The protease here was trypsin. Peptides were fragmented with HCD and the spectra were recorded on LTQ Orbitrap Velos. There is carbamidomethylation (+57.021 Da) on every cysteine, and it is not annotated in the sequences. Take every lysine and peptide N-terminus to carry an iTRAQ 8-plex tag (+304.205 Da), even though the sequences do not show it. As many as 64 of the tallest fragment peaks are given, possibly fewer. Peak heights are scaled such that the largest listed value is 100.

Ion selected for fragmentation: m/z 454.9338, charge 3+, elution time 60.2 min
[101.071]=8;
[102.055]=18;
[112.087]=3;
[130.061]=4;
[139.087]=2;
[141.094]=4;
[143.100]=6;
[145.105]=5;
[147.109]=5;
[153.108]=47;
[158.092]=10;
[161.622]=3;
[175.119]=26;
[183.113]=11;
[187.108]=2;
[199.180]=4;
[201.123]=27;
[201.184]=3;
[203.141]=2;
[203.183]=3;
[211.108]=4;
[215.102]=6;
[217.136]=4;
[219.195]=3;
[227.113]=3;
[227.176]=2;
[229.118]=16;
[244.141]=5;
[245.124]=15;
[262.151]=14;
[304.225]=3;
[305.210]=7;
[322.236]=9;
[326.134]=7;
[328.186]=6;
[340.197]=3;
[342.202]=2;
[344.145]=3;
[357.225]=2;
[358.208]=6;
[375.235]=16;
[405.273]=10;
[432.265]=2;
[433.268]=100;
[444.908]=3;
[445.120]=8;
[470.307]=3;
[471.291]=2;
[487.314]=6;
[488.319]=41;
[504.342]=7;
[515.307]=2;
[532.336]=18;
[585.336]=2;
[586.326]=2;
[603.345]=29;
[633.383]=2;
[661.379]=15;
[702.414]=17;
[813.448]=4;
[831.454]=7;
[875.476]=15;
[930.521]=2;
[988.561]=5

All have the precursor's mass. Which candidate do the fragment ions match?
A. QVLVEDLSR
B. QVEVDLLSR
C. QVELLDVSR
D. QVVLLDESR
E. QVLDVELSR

B, i.e. QVEVDLLSR. How many b and y ions match? 8 for A, 13 for B, 8 for C, 6 for D and 9 for E.

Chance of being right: 99%
Annotation: imm Q at 101.071 | imm E at 102.055 | imm R-NH3 at 112.087 | y1-NH3 at 158.092 | y1 at 175.119 | int(LS-H2O) at 183.113 | int(VD-CO) at 187.108 | int(LL-CO) at 199.180 | int(LS) at 201.123 | int(VE-H2O) at 211.108 | int(VD) at 215.102 | int(LL) at 227.176 | int(VE) at 229.118 | y2-H2O at 244.141 | y2-NH3 at 245.124 | y2 at 262.151 | tag ion at 305.210 | int(EVD-H2O) at 326.134 | int(VEV) at 328.186 | int(DLL) at 342.202 | int(EVD) at 344.145 | y3-H2O at 357.225 | y3-NH3 at 358.208 | y3 at 375.235 | a1 at 405.273 | b1 at 433.268 | y4-H2O at 470.307 | y4-NH3 at 471.291 | y4 at 488.319 | a2 at 504.342 | b2-NH3 at 515.307 | b2 at 532.336 | y5-H2O at 585.336 | y5 at 603.345 | a3 at 633.383 | b3 at 661.379 | y6 at 702.414 | y7-H2O at 813.448 | y7 at 831.454 | b5 at 875.476 | y8 at 930.521 | b6 at 988.561